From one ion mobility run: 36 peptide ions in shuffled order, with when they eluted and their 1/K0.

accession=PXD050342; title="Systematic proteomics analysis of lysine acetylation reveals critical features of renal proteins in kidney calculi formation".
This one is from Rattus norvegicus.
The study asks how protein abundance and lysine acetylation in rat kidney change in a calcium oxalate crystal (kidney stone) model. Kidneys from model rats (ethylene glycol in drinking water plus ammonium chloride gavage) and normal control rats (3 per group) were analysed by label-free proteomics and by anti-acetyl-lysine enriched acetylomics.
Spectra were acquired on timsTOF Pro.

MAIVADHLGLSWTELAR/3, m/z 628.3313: 76.4 min, 1/K0 0.867
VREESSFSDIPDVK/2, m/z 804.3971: 34.5 min, 1/K0 1.063
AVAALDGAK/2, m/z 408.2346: 13.6 min, 1/K0 0.790
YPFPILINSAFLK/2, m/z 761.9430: 81.8 min, 1/K0 1.091
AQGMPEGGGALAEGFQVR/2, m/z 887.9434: 52.6 min, 1/K0 1.113
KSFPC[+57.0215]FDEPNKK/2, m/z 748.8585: 18.5 min, 1/K0 1.011
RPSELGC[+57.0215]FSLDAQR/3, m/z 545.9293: 39.9 min, 1/K0 0.804
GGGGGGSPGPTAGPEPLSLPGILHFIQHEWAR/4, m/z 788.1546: 82.5 min, 1/K0 1.026
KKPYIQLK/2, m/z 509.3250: 10.9 min, 1/K0 0.906
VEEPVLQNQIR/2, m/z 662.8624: 33.7 min, 1/K0 0.980
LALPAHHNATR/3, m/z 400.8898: 9.1 min, 1/K0 0.788
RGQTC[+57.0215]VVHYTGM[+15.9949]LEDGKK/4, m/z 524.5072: 13.9 min, 1/K0 0.816
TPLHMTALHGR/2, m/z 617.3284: 15.8 min, 1/K0 0.974
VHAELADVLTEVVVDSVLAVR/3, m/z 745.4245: 89.6 min, 1/K0 0.939
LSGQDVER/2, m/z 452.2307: 8.7 min, 1/K0 0.825
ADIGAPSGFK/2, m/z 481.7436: 26.1 min, 1/K0 0.825
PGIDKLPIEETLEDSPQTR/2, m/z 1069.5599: 57.4 min, 1/K0 1.250
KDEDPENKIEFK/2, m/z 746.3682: 16.9 min, 1/K0 1.020
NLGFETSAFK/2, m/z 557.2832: 46.8 min, 1/K0 0.896
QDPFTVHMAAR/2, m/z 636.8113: 32.6 min, 1/K0 0.985
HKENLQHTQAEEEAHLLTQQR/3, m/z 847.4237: 19.3 min, 1/K0 1.030
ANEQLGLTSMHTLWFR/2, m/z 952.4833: 72.0 min, 1/K0 1.230
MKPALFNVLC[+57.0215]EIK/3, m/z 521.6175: 73.5 min, 1/K0 0.773
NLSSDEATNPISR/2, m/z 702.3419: 22.7 min, 1/K0 0.959
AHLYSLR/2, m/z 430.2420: 16.6 min, 1/K0 0.840
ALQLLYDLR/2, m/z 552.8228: 69.0 min, 1/K0 0.928
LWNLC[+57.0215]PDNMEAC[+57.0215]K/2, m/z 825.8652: 55.4 min, 1/K0 1.068
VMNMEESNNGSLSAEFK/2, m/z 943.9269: 44.0 min, 1/K0 1.168
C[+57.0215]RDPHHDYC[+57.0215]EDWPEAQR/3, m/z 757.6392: 17.4 min, 1/K0 0.904
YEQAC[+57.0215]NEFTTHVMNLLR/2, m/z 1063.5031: 70.3 min, 1/K0 1.220
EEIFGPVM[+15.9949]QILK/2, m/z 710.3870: 74.7 min, 1/K0 1.027
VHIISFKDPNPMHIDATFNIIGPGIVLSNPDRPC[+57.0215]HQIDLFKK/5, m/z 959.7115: 77.8 min, 1/K0 1.151
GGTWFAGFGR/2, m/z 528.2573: 59.6 min, 1/K0 0.850
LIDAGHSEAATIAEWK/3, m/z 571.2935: 45.0 min, 1/K0 0.855
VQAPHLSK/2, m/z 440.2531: 10.5 min, 1/K0 0.816
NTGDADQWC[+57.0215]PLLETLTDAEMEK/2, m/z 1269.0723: 81.2 min, 1/K0 1.342